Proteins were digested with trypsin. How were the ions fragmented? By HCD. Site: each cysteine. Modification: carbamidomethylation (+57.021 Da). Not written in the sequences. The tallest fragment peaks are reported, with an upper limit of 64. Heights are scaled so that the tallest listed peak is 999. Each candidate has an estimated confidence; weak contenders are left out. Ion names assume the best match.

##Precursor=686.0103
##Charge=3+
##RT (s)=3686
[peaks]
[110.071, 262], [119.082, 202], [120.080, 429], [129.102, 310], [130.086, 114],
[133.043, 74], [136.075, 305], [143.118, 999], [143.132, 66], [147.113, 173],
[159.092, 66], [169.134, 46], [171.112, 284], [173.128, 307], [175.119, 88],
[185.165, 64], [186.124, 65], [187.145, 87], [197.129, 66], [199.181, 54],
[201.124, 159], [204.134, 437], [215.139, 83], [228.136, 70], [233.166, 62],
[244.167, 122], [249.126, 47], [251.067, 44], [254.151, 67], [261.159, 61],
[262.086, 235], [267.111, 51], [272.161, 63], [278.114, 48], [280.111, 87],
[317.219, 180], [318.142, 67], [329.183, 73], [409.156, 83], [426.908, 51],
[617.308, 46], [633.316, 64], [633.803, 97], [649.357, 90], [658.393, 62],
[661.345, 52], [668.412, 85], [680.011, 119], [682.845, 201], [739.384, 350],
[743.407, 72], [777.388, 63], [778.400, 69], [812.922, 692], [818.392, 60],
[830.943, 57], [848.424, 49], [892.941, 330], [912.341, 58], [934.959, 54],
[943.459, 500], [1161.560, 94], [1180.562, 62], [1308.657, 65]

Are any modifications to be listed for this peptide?
None.

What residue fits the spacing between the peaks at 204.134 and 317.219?
They sit 113.085 apart, and that matches leucine or isoleucine (L/I) (residue mass 113.084).

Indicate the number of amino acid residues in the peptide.
Residues: 18.

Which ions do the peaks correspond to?
imm(F) (120.080); y1-H2O (129.102); y1-NH3 (130.086); imm(C(cam)) (133.043); a2 (143.118); y1 (147.113); b2 (171.112); y2-H2O (186.124); int IT-CO (187.145); int IT-H2O (197.129); y2 (204.134); int IT (215.139); int FL-CO (233.166); a3 (244.167); b3-H2O (254.151); int FL (261.159); int TC (262.086); b3 (272.161); y3 (317.219); int TCF (409.156); y11 2+ (633.316); y6 (649.357); prec-H2O 3+ (680.011); y12 2+ (682.845); y13 2+ (739.384); y7 (778.400); y14 2+ (812.922); y15 2+ (892.941); y16-NH3 2+ (934.959); y16 2+ (943.459)

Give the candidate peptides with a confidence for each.
  GITCFLVDRDTEGFQIGK (99%)